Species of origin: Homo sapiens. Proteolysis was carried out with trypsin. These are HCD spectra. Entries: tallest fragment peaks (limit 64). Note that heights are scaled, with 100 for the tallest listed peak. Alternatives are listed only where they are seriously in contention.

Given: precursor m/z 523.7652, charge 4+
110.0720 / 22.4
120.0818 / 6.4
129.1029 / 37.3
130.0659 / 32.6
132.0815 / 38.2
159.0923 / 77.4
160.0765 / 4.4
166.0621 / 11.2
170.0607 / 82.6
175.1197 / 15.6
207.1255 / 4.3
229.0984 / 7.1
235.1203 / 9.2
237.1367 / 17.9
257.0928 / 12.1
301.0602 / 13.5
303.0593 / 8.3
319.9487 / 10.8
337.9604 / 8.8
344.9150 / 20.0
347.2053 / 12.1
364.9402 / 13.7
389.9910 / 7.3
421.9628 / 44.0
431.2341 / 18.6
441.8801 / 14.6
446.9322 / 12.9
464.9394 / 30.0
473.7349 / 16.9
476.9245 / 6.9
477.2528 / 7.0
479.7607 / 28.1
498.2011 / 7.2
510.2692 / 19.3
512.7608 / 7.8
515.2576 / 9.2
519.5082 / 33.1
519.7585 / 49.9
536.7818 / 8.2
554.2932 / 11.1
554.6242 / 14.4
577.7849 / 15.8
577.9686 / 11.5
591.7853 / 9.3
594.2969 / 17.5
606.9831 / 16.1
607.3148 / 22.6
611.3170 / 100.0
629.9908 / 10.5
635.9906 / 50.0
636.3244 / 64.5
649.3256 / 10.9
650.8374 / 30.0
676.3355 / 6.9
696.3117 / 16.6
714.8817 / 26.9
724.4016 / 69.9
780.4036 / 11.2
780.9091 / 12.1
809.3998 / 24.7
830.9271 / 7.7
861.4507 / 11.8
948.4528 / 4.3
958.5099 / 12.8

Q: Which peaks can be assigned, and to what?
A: 175.1197 (y1), 347.2053 (y3), 510.2692 (y4), 611.3170 (y5), 724.4016 (y6), 431.2341 (y7++), 958.5099 (y8), 479.7607 (y8++), 536.7818 (y9++), 594.2969 (y10++), 650.8374 (y11++), 714.8817 (y12++), 476.9245 (y12+++), 780.4036 (y13++), 830.9271 (y14++), 554.2932 (y14+++), 577.9686 (y15+++), 606.9831 (y16+++), 635.9906 (y17+++), 519.5082 (parent-NH3++++), 207.1255 (int. PH-CO), 235.1203 (int. PH), 110.0720 (imm H), 159.0923 (imm W), 519.7585 (parent-NH3++++ 13C), 554.6242 (y14+++ 13C), 607.3148 (y16+++ 13C), 636.3244 (y17+++ 13C), 780.9091 (y13++ 13C)

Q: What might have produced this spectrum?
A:
1. WSSATMKIDNPHITYTAR | confident, 99%

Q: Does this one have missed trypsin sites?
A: The enzyme failed to cut after K7, giving a count of 1.

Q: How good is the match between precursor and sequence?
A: The computed m/z is 523.7625; the error is therefore +5.2 ppm.

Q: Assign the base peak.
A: The peak at m/z 611.3170 belongs to y5, i.e. the last 5 residues (TYTAR), charge 1+.